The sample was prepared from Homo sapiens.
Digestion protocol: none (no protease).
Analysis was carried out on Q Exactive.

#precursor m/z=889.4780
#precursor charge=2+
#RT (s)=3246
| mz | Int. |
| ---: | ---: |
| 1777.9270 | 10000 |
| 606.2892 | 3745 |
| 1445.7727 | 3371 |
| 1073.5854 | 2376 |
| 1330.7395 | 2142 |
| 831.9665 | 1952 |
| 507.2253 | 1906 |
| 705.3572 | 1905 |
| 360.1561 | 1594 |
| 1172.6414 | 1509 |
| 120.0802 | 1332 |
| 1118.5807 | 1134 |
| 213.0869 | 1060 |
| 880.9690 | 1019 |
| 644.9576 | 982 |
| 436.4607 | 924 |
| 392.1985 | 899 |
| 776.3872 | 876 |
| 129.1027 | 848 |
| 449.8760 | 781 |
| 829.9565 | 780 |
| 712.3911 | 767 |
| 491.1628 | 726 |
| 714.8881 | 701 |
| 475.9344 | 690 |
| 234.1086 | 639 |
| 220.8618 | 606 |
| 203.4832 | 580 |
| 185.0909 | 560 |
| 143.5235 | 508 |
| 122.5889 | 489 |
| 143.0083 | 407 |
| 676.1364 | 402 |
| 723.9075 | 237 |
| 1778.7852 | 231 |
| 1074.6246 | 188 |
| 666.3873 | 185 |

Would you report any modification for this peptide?
No, none.

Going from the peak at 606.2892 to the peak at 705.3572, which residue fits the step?
The difference is 99.0680, which corresponds to valine (V), residue mass 99.0684.

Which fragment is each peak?
120.0802	imm(F)
185.0909	a2
213.0869	b2
234.1086	y2
360.1561	b3
392.1985	int PFF
507.2253	b4
606.2892	b5
705.3572	b6
714.8881	b13-NH3++
829.9565	b15++
831.9665	y15++
880.9690	parent-NH3++
1073.5854	y10
1118.5807	b10
1172.6414	y11
1445.7727	b13

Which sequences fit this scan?
DPFFVVKGEVQKAVNT (confident, 99%)